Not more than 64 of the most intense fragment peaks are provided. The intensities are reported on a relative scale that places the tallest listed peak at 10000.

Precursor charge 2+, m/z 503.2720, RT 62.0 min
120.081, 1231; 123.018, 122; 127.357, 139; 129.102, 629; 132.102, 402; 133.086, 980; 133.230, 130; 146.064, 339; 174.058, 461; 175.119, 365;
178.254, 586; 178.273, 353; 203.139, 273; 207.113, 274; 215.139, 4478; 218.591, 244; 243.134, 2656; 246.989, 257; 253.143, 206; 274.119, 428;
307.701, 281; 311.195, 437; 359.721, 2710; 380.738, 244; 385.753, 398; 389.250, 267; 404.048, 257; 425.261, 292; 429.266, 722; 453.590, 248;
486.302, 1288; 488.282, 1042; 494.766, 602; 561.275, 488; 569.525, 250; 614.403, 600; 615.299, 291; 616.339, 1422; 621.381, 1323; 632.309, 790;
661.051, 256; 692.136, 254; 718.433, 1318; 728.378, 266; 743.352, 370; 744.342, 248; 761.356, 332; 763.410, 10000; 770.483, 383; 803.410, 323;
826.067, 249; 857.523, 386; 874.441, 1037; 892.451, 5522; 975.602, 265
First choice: LEFQREAI
Confidence: 0.50
Also possible: IEFQREAL (prob. 0.50)
Precursor neutral mass: 1004.529 Da
Peak identities under the best match:
120.081, 1231 = F immonium; 123.018, 122 = ?; 127.357, 139 = ?; 129.102, 629 = ?; 132.102, 402 = y_1; 133.086, 980 = ?; 133.230, 130 = ?; 146.064, 339 = ?; 174.058, 461 = ?; 175.119, 365 = ?;
178.254, 586 = ?; 178.273, 353 = ?; 203.139, 273 = y_2; 207.113, 274 = ?; 215.139, 4478 = a_2; 218.591, 244 = ?; 243.134, 2656 = b_2; 246.989, 257 = ?; 253.143, 206 = ?; 274.119, 428 = ?;
307.701, 281 = ?; 311.195, 437 = ?; 359.721, 2710 = ?; 380.738, 244 = ?; 385.753, 398 = ?; 389.250, 267 = ?; 404.048, 257 = ?; 425.261, 292 = ?; 429.266, 722 = ?; 453.590, 248 = ?;
486.302, 1288 = ?; 488.282, 1042 = y_4; 494.766, 602 = ?; 561.275, 488 = EFQR internal; 569.525, 250 = ?; 614.403, 600 = ?; 615.299, 291 = ?; 616.339, 1422 = y_5; 621.381, 1323 = ?; 632.309, 790 = ?;
661.051, 256 = ?; 692.136, 254 = ?; 718.433, 1318 = ?; 728.378, 266 = ?; 743.352, 370 = ?; 744.342, 248 = ?; 761.356, 332 = ?; 763.410, 10000 = y_6; 770.483, 383 = ?; 803.410, 323 = b_6;
826.067, 249 = ?; 857.523, 386 = ?; 874.441, 1037 = b_7; 892.451, 5522 = y_7; 975.602, 265 = ?

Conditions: The material is from Homo sapiens. The sample: clinical group: acute myeloid leukemia; extract: HLA-bound peptides (immunoprecipitation). No protease was added before measurement. Peptides were fragmented with HCD.